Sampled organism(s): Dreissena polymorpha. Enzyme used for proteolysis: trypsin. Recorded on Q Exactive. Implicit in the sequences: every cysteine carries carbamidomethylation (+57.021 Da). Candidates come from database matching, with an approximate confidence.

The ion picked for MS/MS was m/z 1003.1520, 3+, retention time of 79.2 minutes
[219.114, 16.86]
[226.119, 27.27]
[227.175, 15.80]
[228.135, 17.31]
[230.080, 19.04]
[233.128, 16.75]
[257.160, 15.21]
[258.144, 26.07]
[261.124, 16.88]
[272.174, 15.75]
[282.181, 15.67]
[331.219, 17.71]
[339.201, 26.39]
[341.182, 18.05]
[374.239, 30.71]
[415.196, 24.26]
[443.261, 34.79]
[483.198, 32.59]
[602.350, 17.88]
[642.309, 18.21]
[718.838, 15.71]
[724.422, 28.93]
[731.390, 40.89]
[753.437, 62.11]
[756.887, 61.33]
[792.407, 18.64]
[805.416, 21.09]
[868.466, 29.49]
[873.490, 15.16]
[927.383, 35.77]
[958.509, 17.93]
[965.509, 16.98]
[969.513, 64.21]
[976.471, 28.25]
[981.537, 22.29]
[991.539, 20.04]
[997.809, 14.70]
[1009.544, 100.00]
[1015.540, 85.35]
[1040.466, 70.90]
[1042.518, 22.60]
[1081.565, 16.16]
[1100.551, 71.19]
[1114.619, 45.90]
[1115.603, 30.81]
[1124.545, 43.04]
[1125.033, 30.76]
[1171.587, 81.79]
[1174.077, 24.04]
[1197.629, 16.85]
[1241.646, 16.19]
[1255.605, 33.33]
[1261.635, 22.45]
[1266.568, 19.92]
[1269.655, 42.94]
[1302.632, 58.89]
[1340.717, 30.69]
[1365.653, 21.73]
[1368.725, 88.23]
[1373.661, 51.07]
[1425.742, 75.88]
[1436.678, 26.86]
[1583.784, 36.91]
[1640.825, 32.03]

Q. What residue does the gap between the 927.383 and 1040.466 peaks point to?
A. The residue mass of leucine or isoleucine (L/I) is 113.084, which matches the gap of 113.083.

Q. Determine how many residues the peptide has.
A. 26 residues long.

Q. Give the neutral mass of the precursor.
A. Applying (m/z − 1.00728) × 3 yields 3006.434 Da.

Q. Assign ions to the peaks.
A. {"374.24": "y3", "602.35": "y5", "731.39": "y6", "958.51": "y8", "1015.54": "y9", "1114.62": "y10", "1261.64": "y11", "227.18": "b2", "927.38": "b8", "1040.47": "b9", "1266.57": "b11", "1365.65": "b12", "1436.68": "b13", "718.84": "b13^2", "257.16": "y2-18", "258.14": "y2-17", "1100.55": "y19-18^2", "976.47": "b9-64"}

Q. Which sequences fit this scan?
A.
  ILDGEM(+15.99)DHIPEVAFYM(+15.99)VGNIEEVVQK (99%)

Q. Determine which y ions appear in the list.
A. y3, y5, y6, y8, y9, y10 and y11.

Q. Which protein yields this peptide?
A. ATP synthase subunit beta (DPMN_063231, A0A9D4HJY7), residues 489 to 514.

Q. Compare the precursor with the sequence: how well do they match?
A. The theoretical m/z is 1003.1524, which gives an error of -0.4 ppm.